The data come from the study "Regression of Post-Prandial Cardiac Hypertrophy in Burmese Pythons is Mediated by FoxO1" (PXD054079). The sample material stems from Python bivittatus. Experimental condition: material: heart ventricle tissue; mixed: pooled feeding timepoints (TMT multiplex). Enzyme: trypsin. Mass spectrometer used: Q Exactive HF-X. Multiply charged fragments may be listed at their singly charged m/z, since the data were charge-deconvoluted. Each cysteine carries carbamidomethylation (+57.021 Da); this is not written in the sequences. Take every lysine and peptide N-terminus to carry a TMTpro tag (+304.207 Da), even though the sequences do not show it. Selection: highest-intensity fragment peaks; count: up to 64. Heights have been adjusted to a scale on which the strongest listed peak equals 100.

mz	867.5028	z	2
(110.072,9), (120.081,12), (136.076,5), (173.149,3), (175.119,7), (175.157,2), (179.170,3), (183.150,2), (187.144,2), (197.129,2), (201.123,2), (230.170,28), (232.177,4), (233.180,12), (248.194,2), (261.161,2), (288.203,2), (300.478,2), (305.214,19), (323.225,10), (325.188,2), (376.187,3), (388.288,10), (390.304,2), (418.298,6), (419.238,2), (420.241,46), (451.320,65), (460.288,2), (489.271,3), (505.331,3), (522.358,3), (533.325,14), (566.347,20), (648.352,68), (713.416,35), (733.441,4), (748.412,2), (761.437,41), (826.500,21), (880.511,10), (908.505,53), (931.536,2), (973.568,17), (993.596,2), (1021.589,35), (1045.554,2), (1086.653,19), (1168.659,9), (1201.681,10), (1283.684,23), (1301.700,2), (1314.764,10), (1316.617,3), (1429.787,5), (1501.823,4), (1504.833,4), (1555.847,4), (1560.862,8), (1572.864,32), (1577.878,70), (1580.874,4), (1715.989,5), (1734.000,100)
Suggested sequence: DIDLFIFDK [very strong, 99%]
Modified residues: only the fixed ones
Mass error: +0.8 ppm
Explained intensity: 70%
Bonds covered: 8 of 8
Protein match: Amine oxidase (LOC103052671, A0A9F2NB53)
Explained peaks:
(110.072,9) = ?, (120.081,12) = imm F, (136.076,5) = ?, (173.149,3) = ?, (175.119,7) = ?, (175.157,2) = ?, (179.170,3) = ?, (183.150,2) = ?, (187.144,2) = ?, (197.129,2) = ?, (201.123,2) = ?, (230.170,28) = ?, (232.177,4) = ?, (233.180,12) = ?, (248.194,2) = ?, (261.161,2) = int(LF), (288.203,2) = ?, (300.478,2) = ?, (305.214,19) = tag ion, (323.225,10) = ?, (325.188,2) = ?, (376.187,3) = int(DLF), (388.288,10) = ?, (390.304,2) = ?, (418.298,6) = ?, (419.238,2) = ?, (420.241,46) = b1, (451.320,65) = y1, (460.288,2) = ?, (489.271,3) = int(IDLF), (505.331,3) = a2, (522.358,3) = ?, (533.325,14) = b2, (566.347,20) = y2, (648.352,68) = b3, (713.416,35) = y3, (733.441,4) = a4, (748.412,2) = ?, (761.437,41) = b4, (826.500,21) = y4, (880.511,10) = a5, (908.505,53) = b5, (931.536,2) = ?, (973.568,17) = y5, (993.596,2) = a6, (1021.589,35) = b6, (1045.554,2) = ?, (1086.653,19) = y6, (1168.659,9) = b7, (1201.681,10) = y7, (1283.684,23) = b8, (1301.700,2) = ?, (1314.764,10) = y8, (1316.617,3) = ?, (1429.787,5) = ?, (1501.823,4) = ?, (1504.833,4) = ?, (1555.847,4) = ?, (1560.862,8) = ?, (1572.864,32) = ?, (1577.878,70) = ?, (1580.874,4) = ?, (1715.989,5) = ?, (1734.000,100) = prec